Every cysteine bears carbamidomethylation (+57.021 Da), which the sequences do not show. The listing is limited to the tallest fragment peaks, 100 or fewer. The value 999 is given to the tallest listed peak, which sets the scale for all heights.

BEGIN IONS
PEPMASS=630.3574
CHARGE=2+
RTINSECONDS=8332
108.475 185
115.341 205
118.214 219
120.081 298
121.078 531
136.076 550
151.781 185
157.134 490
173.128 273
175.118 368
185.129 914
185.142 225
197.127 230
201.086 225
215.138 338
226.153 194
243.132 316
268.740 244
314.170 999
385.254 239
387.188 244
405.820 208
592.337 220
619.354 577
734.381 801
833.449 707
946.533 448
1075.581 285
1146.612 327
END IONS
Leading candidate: IAEIVDYAPIR
How sure: 99%
Mods: none | Elemental formula: C58H94N14O17 | Mass error: +6.4 ppm | Explained intensity: 69% | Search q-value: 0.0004 | Source protein: Uncharacterized protein (LOC112290975, A9RYL7) | Position in protein: 116-126
Matched peaks:
175.118,y_1+
385.254,y_3+
619.354,y_5+
734.381,y_6+
833.449,y_7+
946.533,y_8+
1075.581,y_9+
1146.612,y_10+
185.129,b_2+
314.170,b_3+
157.134,a_2+
201.086,int AE
215.138,int EI-CO
243.132,int EI
136.076,Y immonium

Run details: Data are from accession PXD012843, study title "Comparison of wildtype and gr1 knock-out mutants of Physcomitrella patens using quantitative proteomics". Sample origin: Physcomitrium patens. Sample conditions: material: protonema; treatment: low light; mixed genotypes: wild type background (plastid roGFP2 sensor line) and gr1 knockout. Proteins were proteolysed with trypsin. Setup: Q Exactive, HCD.